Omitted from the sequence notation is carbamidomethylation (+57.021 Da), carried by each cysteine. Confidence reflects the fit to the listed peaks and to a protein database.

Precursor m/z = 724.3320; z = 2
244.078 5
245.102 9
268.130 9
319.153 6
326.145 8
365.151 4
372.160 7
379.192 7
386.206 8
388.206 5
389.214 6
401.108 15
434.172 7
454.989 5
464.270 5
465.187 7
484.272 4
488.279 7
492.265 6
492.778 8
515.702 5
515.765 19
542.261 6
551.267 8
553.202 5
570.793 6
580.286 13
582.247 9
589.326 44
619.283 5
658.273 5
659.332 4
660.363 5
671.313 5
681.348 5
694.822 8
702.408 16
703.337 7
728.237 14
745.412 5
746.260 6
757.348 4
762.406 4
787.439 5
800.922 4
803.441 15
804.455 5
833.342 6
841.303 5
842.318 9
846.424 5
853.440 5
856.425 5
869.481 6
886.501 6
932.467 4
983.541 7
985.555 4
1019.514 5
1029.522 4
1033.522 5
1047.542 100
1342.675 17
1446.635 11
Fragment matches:
  389.214 y4
  401.108 b3
  488.279 y5
  515.765 y10-NH3 2+
  580.286 y11-NH3 2+
  589.326 y6
  702.408 y7
  728.237 b6-H2O
  983.541 y10-CH4SO
  1047.542 y10
Rank 1: [-17.0265]-QCEPM[+15.9949]TITVNAGK (confidence 90%)
Formula: C59H98N16O22S2
Calculated monoisotopic mass: 1446.6483 Da
Error: +0.8 ppm
Share of listed intensity explained: 42%
Bond coverage: 5 of 12
Protein match: Iron uptake system component EfeO (efeO, Q8XAS6)
Residues: 40-52
Taxon: Escherichia coli
Measured neutral mass: 1446.649 Da

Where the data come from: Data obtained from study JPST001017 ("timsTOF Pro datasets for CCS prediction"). Biological source: Escherichia coli. Proteins were proteolysed with trypsin. Mass spectrometer used: timsTOF Pro.